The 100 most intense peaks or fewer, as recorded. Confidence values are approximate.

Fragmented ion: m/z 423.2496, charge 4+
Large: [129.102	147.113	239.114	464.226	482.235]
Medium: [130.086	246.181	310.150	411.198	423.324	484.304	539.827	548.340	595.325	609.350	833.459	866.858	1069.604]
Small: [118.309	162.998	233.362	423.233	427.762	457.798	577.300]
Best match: THATAIQIGRPANIVK (confident)
Mods: none | Formula: C74H128N24O21 | Theoretical neutral mass: 1688.9686 Da | Precursor error: +0.4 ppm | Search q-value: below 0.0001 | Taxon: Nitrososphaera viennensis | Residues the ladder does not order: T1-H2, G9-I14
Peak annotations: 464.226 -> b5-H2O, 482.235 -> b5, 147.113 -> y1, 129.102 -> y1-H2O, 239.114 -> b2, 246.181 -> y2, 484.304 -> y9 2+, 130.086 -> y1-NH3, 548.340 -> y10 2+, 310.150 -> b3, 539.827 -> y10-NH3 2+, 595.325 -> b6, 411.198 -> b4, 427.762 -> y8 2+, 577.300 -> b6-H2O

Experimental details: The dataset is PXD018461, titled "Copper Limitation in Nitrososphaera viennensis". Material from Nitrososphaera viennensis EN76 was analysed. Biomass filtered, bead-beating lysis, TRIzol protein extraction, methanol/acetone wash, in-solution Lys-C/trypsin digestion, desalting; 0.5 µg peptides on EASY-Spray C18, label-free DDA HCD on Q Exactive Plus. Recorded for this sample: strain: EN76; material: cells; treatment: copper limitation (TETA chelator); time: 13 days; extract: TRIzol protein extract. The sample was digested using trypsin. Instrument of acquisition: Q Exactive Plus. Where isotope peaks gave a fragment's charge, it was converted to its singly charged m/z.